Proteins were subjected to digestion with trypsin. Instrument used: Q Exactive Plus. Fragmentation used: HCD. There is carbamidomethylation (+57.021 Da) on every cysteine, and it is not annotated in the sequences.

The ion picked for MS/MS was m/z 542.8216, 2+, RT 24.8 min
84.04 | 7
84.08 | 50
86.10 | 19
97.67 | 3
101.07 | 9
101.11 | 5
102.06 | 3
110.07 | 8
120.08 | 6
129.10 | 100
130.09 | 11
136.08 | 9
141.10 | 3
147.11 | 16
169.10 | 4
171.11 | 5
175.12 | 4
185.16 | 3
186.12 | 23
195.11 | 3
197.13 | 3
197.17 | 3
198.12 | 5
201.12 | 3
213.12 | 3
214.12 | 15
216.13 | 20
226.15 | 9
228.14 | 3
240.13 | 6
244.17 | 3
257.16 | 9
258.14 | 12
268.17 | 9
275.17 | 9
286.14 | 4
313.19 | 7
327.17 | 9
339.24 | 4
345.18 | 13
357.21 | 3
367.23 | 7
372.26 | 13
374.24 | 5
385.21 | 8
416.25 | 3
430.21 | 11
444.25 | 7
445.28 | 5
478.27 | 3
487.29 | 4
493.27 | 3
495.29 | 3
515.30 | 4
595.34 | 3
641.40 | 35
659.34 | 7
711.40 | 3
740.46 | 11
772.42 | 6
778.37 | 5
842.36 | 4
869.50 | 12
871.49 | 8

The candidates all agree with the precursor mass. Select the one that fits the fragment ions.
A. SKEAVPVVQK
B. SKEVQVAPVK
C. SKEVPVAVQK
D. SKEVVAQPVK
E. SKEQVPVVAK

Option C: SKEVPVAVQK. For the b and y ions, the match counts are 9 for A, 7 for B, 11 for C, 7 for D and 5 for E.

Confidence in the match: very high
Fragment assignments:
immonium E-H2O 84.04
immonium K-NH3 84.08
immonium Q 101.07
immonium K 101.11
immonium E 102.06
y1-H2O 129.10
y1-NH3 130.09
y1 147.11
b2-H2O 198.12
b2 216.13
y2-H2O 257.16
y2-NH3 258.14
internal-PVA 268.17
y2 275.17
b3-H2O 327.17
b3 345.18
y3-NH3 357.21
internal-VPVA 367.23
y3 374.24
a4 416.25
b4 444.25
y4 445.28
internal-PVAVQ 495.29
y6 641.40
b7 711.40
y7 740.46
y8 869.50